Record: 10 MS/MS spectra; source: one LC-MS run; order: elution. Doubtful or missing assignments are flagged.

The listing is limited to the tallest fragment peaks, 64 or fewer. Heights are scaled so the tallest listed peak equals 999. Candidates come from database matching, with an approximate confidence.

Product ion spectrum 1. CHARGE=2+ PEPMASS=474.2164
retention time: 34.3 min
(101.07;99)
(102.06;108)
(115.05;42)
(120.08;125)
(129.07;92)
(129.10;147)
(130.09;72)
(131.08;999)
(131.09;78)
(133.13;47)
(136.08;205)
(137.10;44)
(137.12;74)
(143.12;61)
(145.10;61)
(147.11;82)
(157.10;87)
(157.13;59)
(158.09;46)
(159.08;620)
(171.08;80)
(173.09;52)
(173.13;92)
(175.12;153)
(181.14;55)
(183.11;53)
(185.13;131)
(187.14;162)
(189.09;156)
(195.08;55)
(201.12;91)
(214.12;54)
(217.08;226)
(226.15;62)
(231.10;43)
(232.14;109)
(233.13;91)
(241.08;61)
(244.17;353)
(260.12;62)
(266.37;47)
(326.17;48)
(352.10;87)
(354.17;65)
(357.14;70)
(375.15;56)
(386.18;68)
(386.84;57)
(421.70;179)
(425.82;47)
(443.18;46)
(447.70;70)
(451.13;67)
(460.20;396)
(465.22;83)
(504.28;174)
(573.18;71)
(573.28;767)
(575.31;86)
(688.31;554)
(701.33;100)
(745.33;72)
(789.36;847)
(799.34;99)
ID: SATDLC[+125.0477]GR
Confidence: 0.90
Close rivals: -
Fragment annotation: 131.08 -> a2 | 145.10 -> int(AT-CO) | 158.09 -> y1-NH3 | 159.08 -> b2 | 173.09 -> int(AT) | 175.12 -> y1 | 189.09 -> int(TD-CO) | 217.08 -> int(TD) | 232.14 -> y2 | 260.12 -> b3 | 357.14 -> b4-H2O | 375.15 -> b4 | 386.18 -> y6-H2O(2+) | 421.70 -> y7-H2O(2+) | 460.20 -> y3 | 465.22 -> p-H2O(2+) | 573.28 -> y4 | 688.31 -> y5 | 789.36 -> y6

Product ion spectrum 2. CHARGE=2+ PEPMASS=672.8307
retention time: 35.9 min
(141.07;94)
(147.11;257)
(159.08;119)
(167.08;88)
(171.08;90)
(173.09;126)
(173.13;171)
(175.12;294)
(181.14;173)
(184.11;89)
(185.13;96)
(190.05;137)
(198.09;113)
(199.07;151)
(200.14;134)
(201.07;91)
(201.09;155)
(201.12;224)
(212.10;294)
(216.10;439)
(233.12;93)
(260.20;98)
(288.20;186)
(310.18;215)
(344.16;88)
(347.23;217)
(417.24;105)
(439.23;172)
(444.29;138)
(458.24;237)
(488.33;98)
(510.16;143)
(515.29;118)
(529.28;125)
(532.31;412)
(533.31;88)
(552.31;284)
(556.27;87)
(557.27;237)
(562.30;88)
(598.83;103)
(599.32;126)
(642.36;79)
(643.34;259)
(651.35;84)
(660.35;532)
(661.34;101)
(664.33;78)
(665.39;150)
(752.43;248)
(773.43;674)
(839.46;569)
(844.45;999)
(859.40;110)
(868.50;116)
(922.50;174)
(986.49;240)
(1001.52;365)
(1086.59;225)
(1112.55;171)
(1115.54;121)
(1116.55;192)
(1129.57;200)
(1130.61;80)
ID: TNQC[+125.0477]LQGQSLK
Confidence: 0.90
Close rivals: -
Fragment annotation: 147.11 -> y1 | 198.09 -> b2-H2O | 199.07 -> b2-NH3 | 216.10 -> b2 | 260.20 -> y2 | 344.16 -> b3 | 347.23 -> y3 | 515.29 -> y5-NH3 | 532.31 -> y5 | 642.36 -> y6-H2O | 643.34 -> y6-NH3 | 1001.52 -> y8 | 1112.55 -> y9-NH3 | 1129.57 -> y9

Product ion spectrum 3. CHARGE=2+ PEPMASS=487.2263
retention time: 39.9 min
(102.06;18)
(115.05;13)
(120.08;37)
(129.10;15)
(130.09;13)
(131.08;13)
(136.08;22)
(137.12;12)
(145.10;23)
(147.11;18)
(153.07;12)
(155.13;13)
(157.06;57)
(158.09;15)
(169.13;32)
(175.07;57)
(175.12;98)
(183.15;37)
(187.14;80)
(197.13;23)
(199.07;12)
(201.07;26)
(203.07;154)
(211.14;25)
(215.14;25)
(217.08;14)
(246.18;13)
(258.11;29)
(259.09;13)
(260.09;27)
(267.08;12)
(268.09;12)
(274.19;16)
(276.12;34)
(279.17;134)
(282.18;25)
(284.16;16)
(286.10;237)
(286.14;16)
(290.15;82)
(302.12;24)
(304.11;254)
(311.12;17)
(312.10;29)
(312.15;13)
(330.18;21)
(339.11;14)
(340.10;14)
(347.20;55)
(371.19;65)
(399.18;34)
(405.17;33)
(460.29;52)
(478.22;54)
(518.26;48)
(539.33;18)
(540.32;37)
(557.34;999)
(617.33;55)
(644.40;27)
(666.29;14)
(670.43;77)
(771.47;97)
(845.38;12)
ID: QC[+125.0477]VIDDR
Confidence: 0.90
Close rivals: -
Fragment annotation: 158.09 -> y1-NH3 | 175.12 -> y1 | 290.15 -> y2 | 339.11 -> b2-H2O | 340.10 -> b2-NH3 | 405.17 -> y3 | 478.22 -> p-H2O(2+) | 518.26 -> y4 | 617.33 -> y5 | 666.29 -> b5-H2O | 845.38 -> y6
Another precursor seems to contribute: SDTLPLATR/2 at m/z 487.27, with 203.07 -> b2 | 304.11 -> b3 | 347.20 -> y3 | 460.29 -> y4 | 557.34 -> y5 | 670.43 -> y6 | 771.47 -> y7

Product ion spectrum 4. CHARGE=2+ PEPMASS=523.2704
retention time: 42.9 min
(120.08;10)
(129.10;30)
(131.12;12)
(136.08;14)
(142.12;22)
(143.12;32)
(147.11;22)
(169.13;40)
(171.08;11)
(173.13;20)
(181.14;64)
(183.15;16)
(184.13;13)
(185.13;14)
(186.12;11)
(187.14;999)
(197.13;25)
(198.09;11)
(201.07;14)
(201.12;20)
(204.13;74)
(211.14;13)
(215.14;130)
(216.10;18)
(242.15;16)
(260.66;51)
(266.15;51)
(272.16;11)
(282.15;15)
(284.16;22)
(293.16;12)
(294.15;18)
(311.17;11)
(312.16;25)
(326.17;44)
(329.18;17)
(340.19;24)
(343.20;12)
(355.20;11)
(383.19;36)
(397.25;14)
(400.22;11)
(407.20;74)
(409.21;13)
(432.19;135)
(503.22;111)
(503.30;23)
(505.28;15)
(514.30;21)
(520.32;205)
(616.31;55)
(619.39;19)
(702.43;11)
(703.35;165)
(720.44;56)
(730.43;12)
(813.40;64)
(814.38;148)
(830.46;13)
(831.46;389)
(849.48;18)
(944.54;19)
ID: TLQSLAC[+125.0477]GK
Confidence: 0.90
Close rivals: -
Fragment annotation: 129.10 -> y1-H2O | 147.11 -> y1 | 173.13 -> int(SL-CO) | 185.13 -> int(LA) | 186.12 -> y2-H2O | 187.14 -> a2 | 197.13 -> b2-H2O | 198.09 -> int(QS-H2O) | 201.12 -> int(SL) | 204.13 -> y2 | 215.14 -> b2 | 216.10 -> int(QS) | 242.15 -> int(LQ) | 272.16 -> int(SLA) | 311.17 -> int(LQS-H2O) | 326.17 -> b3-NH3 | 329.18 -> int(LQS) | 343.20 -> b3 | 400.22 -> int(QSLA) | 407.20 -> y7-H2O(2+) | 432.19 -> y3 | 616.31 -> y5 | 703.35 -> y6 | 814.38 -> y7-NH3

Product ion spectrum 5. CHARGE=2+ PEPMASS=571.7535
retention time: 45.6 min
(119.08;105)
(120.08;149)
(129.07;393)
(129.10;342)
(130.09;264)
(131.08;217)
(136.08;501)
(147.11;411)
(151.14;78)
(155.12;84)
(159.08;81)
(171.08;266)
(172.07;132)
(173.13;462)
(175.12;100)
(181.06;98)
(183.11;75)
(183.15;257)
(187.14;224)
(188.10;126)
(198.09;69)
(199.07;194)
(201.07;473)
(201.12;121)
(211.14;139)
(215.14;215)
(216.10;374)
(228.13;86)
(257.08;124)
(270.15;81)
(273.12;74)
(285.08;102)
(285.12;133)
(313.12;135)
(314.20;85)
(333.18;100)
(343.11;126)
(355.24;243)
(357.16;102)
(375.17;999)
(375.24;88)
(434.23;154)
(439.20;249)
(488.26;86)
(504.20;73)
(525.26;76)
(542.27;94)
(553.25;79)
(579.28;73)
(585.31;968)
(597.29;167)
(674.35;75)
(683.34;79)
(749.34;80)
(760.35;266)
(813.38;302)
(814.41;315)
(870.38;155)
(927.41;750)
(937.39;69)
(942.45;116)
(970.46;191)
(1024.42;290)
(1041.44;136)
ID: TNGGC[+125.0477]PIC[+125.0477]K
Confidence: 0.90
Close rivals: -
Fragment annotation: 129.10 -> y1-H2O | 130.09 -> y1-NH3 | 147.11 -> y1 | 172.07 -> int(NG) | 183.15 -> int(PI-CO) | 188.10 -> a2 | 198.09 -> b2-H2O | 199.07 -> b2-NH3 | 211.14 -> int(PI) | 216.10 -> b2 | 273.12 -> b3 | 313.12 -> b4-NH3 | 343.11 -> int(GGC[+125.0477]) | 357.16 -> y2-H2O | 375.17 -> y2 | 439.20 -> int(C[+125.0477]PI) | 488.26 -> y3 | 585.31 -> y4 | 813.38 -> y5 | 870.38 -> y6 | 927.41 -> y7 | 1024.42 -> y8-NH3 | 1041.44 -> y8

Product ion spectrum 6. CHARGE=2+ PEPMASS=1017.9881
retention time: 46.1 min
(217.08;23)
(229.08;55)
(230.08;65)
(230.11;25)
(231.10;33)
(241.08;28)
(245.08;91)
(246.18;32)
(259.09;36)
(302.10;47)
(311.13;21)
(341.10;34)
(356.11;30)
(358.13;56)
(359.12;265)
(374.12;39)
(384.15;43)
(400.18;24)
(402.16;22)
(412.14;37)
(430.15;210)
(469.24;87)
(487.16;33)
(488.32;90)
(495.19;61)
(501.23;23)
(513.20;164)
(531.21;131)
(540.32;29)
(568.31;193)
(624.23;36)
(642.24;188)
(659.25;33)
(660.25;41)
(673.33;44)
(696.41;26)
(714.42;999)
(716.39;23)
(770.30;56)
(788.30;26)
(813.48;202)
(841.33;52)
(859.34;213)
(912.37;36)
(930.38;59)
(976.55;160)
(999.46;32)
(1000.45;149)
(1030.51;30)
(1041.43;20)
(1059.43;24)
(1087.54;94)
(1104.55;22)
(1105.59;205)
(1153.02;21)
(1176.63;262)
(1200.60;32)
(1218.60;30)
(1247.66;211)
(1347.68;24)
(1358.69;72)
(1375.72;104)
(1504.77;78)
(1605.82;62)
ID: (ac)-SGDGATEQAAEYVPEK(gg)VK
Confidence: 0.99
Close rivals: -
Mods: acetylation on the N-terminus and a diglycine remnant of ubiquitin on K16
Elemental formula: C86H135N23O34
Calculated mass: 2033.9542 Da
Fragment annotation: 230.08 -> int(GDG) | 230.11 -> int(GAT) | 231.10 -> int(TE) | 246.18 -> y2 | 302.10 -> b3 | 359.12 -> b4 | 400.18 -> int(EQAA) | 402.16 -> a5 | 430.15 -> b5 | 469.24 -> int(PEK(gg)) | 488.32 -> y3 | 513.20 -> b6-H2O | 531.21 -> b6 | 568.31 -> int(VPEK(gg)) | 642.24 -> b7-H2O | 660.25 -> b7 | 696.41 -> y5-H2O | 714.42 -> y5 | 770.30 -> b8-H2O | 788.30 -> b8 | 813.48 -> y6 | 841.33 -> b9-H2O | 859.34 -> b9 | 912.37 -> b10-H2O | 930.38 -> b10 | 976.55 -> y7 | 1059.43 -> b11 | 1105.59 -> y8 | 1176.63 -> y9 | 1247.66 -> y10 | 1358.69 -> y11-NH3 | 1375.72 -> y11 | 1504.77 -> y12 | 1605.82 -> y13

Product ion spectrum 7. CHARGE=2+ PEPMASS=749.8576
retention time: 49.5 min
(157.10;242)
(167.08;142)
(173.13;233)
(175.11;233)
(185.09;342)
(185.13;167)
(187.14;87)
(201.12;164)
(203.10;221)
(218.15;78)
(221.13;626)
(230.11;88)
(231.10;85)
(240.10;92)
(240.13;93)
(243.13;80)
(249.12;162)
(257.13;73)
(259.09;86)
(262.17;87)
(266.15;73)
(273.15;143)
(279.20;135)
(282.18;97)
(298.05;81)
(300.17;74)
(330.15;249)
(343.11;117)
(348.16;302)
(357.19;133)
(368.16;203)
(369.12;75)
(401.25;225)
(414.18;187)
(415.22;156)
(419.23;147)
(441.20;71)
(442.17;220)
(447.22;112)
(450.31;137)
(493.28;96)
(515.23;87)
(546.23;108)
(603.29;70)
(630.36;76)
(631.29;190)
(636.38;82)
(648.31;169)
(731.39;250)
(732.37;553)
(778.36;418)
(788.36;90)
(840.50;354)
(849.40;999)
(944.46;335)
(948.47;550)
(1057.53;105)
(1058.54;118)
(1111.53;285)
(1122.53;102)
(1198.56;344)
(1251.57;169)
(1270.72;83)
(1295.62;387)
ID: C[+125.0477]NVIGVK[+114.0429]NC[+125.0477]GK
Confidence: 0.65
Close rivals: C[+125.0477]NVIGVKNC[+125.0477]GK[+114.0429] - 0.25
The doubt is over which residue is modified.
Fragment annotation for the leading candidate: 343.11 -> b2 | 414.18 -> a3 | 442.17 -> b3 | 546.23 -> y4 | 788.36 -> y5 | 944.46 -> y7 | 1057.53 -> y8 | 1058.54 -> y8+i

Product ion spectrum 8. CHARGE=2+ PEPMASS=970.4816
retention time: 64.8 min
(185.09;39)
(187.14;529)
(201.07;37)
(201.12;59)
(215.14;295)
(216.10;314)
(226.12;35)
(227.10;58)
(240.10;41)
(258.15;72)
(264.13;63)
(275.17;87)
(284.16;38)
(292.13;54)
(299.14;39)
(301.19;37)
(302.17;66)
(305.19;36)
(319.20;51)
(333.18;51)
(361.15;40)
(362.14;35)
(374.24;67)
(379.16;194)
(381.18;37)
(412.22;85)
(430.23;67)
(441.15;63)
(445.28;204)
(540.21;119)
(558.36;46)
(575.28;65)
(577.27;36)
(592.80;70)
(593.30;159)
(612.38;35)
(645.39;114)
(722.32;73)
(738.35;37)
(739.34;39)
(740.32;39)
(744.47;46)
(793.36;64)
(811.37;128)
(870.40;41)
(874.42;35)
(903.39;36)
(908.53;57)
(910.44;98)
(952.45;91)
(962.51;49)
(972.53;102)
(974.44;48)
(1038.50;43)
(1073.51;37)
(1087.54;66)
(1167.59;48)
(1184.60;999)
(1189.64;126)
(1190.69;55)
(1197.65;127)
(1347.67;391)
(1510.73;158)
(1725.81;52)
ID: TLSQYYPDC[+125.0477]VSIAVQK
Confidence: 0.90
Close rivals: -
Fragment annotation: 187.14 -> a2 | 201.12 -> int(LS) | 215.14 -> b2 | 216.10 -> int(SQ) | 258.15 -> y2-NH3 | 264.13 -> int(QY-CO) | 275.17 -> y2 | 284.16 -> b3-H2O | 292.13 -> int(QY) | 302.17 -> b3 | 374.24 -> y3 | 379.16 -> int(SQY) | 412.22 -> b4-H2O | 430.23 -> b4 | 441.15 -> int(PDC[+125.0477]) | 445.28 -> y4 | 540.21 -> int(PDC[+125.0477]V) | 558.36 -> y5 | 575.28 -> b5-H2O | 592.80 -> y10(2+) | 593.30 -> b5 | 645.39 -> y6 | 738.35 -> b6-H2O | 739.34 -> b6-NH3 | 740.32 -> int(PDC[+125.0477]VSI) | 744.47 -> y7 | 972.53 -> y8 | 1087.54 -> y9 | 1167.59 -> y10-NH3 | 1184.60 -> y10 | 1347.67 -> y11 | 1510.73 -> y12 | 1725.81 -> y14

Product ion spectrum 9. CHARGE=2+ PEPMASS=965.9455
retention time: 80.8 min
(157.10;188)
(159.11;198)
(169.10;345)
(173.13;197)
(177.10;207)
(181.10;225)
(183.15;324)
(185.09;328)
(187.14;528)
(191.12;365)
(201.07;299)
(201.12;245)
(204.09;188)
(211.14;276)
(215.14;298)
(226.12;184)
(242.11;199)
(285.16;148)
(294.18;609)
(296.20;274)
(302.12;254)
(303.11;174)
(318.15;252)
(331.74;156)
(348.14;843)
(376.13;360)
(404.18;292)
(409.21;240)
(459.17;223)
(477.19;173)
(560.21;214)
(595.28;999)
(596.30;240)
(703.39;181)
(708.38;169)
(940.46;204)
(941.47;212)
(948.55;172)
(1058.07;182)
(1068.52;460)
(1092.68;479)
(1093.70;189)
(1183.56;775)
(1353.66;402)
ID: FC[+125.0477]TTGIDGAMTIWDFK
Confidence: 0.90
Close rivals: -
Fragment annotation: 187.14 -> int(TI-CO) | 215.14 -> int(TI) | 294.18 -> y2 | 302.12 -> int(WD) | 348.14 -> a2 | 376.13 -> b2 | 409.21 -> y3 | 459.17 -> b3-H2O | 477.19 -> b3 | 560.21 -> b4-H2O | 595.28 -> y4 | 708.38 -> y5 | 940.46 -> y7 | 941.47 -> y7+i | 1068.52 -> y9 | 1183.56 -> y10 | 1353.66 -> y12

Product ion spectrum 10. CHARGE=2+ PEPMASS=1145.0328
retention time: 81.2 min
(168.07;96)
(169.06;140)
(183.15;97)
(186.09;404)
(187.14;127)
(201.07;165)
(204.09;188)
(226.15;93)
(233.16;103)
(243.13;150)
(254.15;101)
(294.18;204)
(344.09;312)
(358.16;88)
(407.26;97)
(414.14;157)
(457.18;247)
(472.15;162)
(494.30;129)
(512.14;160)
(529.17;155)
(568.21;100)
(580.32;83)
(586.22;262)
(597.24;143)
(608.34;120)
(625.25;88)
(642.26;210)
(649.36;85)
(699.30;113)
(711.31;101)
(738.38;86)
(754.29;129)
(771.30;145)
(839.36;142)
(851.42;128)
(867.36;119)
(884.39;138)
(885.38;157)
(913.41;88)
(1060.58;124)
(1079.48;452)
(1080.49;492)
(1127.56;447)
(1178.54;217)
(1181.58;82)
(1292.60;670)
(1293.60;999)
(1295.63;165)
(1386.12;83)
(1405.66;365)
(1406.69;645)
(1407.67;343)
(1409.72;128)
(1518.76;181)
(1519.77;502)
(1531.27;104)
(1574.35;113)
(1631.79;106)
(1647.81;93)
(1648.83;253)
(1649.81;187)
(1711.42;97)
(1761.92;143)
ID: GQC[+125.0477]DLELINVC[+125.0477]NENSLFK
Confidence: 0.90
Close rivals: -
Fragment annotation: 169.06 -> b2-NH3 | 186.09 -> b2 | 294.18 -> y2 | 358.16 -> int(DLE) | 407.26 -> y3 | 414.14 -> b3 | 457.18 -> int(C[+125.0477]DL) | 472.15 -> int(QC[+125.0477]D) | 494.30 -> y4 | 512.14 -> b4-NH3 | 529.17 -> b4 | 586.22 -> int(C[+125.0477]DLE) | 608.34 -> y5 | 642.26 -> b5 | 754.29 -> b6-NH3 | 771.30 -> b6 | 851.42 -> y7 | 867.36 -> b7-NH3 | 884.39 -> b7 | 1079.48 -> y8 | 1178.54 -> y9 | 1292.60 -> y10 | 1293.60 -> y10+i | 1405.66 -> y11 | 1518.76 -> y12 | 1647.81 -> y13

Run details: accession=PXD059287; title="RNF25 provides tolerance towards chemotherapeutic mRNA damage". The specimen is from Homo sapiens. Experimental condition: strain: HAP1; material: cells; dose: 5 µM; time: 4 hours; extract: diGly (ubiquitin remnant) peptide enrichment. The enzyme used for digestion was trypsin. Instrument and fragmentation method: Q Exactive Plus, HCD.